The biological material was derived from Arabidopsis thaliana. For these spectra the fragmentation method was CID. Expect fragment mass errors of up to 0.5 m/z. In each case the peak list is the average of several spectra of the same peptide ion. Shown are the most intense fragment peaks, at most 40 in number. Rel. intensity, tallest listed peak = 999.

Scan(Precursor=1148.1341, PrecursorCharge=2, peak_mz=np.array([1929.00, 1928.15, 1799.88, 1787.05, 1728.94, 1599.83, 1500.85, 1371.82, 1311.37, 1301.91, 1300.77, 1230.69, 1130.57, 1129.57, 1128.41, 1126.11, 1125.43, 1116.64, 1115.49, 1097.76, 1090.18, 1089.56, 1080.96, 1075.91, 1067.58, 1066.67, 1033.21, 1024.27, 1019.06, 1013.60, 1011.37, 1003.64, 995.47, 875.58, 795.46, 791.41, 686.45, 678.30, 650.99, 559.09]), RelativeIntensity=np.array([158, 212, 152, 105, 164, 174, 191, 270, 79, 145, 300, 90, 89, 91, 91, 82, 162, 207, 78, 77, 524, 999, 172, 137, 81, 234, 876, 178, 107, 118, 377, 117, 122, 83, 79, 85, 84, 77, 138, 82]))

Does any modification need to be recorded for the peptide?
Yes, namely an iTRAQ 8-plex tag on the N-terminus.

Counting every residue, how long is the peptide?
It has 19 residues.

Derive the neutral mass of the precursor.
A neutral mass of 2294.254 Da follows from (m/z − 1.00728) × 2.

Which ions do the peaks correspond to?
795.46 y7; 995.47 y9; 1066.67 y10; 875.58 b6; 1003.64 b7; 1116.64 b8; 1300.77 b10; 1371.82 b11; 1500.85 b12; 1599.83 b13; 1728.94 b14; 1799.88 b15; 1928.15 b16; 1033.21 b17++; 1089.56 b18++; 678.30 y6-H2O; 1067.58 y10 iso1; 1301.91 b10 iso1; 1929.00 b16 iso1

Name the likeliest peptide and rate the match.
[iTRAQ8plex]-GQGSIQQLLAAEVEAQHIV
Confidence: 99%